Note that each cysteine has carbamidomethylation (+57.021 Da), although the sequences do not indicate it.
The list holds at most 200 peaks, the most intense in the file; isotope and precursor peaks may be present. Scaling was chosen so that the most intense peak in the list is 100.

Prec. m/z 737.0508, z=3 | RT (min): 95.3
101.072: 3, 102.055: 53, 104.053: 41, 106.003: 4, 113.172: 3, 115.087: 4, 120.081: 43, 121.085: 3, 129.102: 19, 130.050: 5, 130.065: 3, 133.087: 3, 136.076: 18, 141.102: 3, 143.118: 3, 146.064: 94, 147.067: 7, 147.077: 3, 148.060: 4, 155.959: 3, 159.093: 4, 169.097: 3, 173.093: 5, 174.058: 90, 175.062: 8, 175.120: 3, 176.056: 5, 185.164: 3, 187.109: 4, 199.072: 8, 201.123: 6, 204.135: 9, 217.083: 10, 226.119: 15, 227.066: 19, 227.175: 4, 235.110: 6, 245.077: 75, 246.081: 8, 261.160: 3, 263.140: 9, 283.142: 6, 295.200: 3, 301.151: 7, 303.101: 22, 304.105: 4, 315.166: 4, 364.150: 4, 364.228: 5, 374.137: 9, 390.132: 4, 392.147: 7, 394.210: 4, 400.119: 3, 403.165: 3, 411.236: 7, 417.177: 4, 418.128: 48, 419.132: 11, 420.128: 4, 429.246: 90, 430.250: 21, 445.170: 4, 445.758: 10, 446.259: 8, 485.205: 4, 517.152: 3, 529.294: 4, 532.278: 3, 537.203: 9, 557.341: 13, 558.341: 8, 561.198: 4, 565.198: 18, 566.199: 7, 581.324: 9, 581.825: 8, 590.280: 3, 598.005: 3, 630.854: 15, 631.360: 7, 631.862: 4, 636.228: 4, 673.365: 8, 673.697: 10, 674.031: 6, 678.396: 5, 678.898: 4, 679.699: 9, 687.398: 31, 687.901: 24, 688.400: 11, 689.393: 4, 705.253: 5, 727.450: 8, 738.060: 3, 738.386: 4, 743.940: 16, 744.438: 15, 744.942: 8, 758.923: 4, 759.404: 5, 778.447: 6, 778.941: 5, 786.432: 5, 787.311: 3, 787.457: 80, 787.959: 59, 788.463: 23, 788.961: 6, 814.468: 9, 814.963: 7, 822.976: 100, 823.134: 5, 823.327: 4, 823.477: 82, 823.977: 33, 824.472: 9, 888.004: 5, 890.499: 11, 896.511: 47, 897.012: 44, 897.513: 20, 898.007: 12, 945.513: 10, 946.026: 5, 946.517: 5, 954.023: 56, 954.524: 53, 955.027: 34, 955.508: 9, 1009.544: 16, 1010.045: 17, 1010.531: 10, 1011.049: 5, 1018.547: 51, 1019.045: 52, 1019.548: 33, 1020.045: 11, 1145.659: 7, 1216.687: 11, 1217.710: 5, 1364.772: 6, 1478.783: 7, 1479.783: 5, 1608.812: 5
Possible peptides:
#1 [+42.0106]-MEDFASILVRDYGLKPQGK	confident, 99%
PTMs: acetylation on the N-terminus
Formula: C99H157N25O30S
Backbone bonds with an ion: 14 of 18
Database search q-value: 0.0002
Source protein: J domain-containing protein (AXG93_2189s1230, A0A176WQV3)
Location: 33-51
Protein's organism: Marchantia polymorpha
Neutral mass: 2208.131 Da
Order taken from the database: R10-D11, G13-L14, P16-Q17, G18-K19
Ions assigned: Q immonium (101.072) | E immonium (102.055) | M immonium (104.053) | F immonium (120.081) | F immonium M+1 (121.085) | y1-H2O (129.102) | Y immonium (136.076) | a1 (146.064) | a1 M+1 (147.067) | b1 (174.058) | b1 M+1 (175.062) | y2-NH3 (187.109) | int(SI) (201.123) | y2 (204.135) | int(ED-CO) (217.083) | int(PQ) (226.119) | int(ED-H2O) (227.066) | int(IL) (227.175) | int(ED) (245.077) | int(ED) M+1 (246.081) | int(PQG) (283.142) | b2 (303.101) | b2 M+1 (304.105) | y3-NH3 (315.166) | y7^2+ (364.228) | int(EDF-H2O) (374.137) | a3 (390.132) | int(EDF) (392.147) | b3-H2O (400.119) | y4-H2O (411.236) | b3 (418.128) | b3 M+1 (419.132) | y4 (429.246) | y4 M+1 (430.250) | y8^2+ (445.758) | y8^2+ M+1 (446.259) | a4 (537.203) | y5 (557.341) | y5 M+1 (558.341) | b4 (565.198) | b4 M+1 (566.199) | y10^2+ (581.324) | y10^2+ M+1 (581.825) | y16^3+ (598.005) | y11^2+ (630.854) | y11^2+ M+1 (631.360) | y11^2+ M+2 (631.862) | b5 (636.228) | y12-H2O^2+ (678.396) | y12-H2O^2+ M+1 (678.898) | y12^2+ (687.398) | y12^2+ M+1 (687.901) | y12^2+ M+2 (688.400) | b6-H2O (705.253) | y7 (727.450) | y13^2+ (743.940) | y13^2+ M+1 (744.438) | y13^2+ M+2 (744.942) | y14-H2O^2+ (778.447) | y14^2+ (787.457) | y14^2+ M+1 (787.959) | y14^2+ M+2 (788.463) | y14^2+ M+3 (788.961) | y15-NH3^2+ (814.468) | y15-NH3^2+ M+1 (814.963) | y15^2+ (822.976) | y15^2+ M+1 (823.477) | y15^2+ M+2 (823.977) | y15^2+ M+3 (824.472) | y16-NH3^2+ (888.004) | y16^2+ (896.511) | y16^2+ M+1 (897.012) | y16^2+ M+2 (897.513) | y16^2+ M+3 (898.007) | y17-NH3^2+ (945.513) | y17^2+ (954.023) | y17^2+ M+1 (954.524) | y17^2+ M+2 (955.027) | y18-H2O^2+ (1009.544) | y18-H2O^2+ M+1 (1010.045) | y18^2+ (1018.547) | y18^2+ M+1 (1019.045) | y18^2+ M+2 (1019.548) | y18^2+ M+3 (1020.045)

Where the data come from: The analysed material came from Marchantia polymorpha. Enzyme used for proteolysis: trypsin. Setup: Q Exactive, HCD.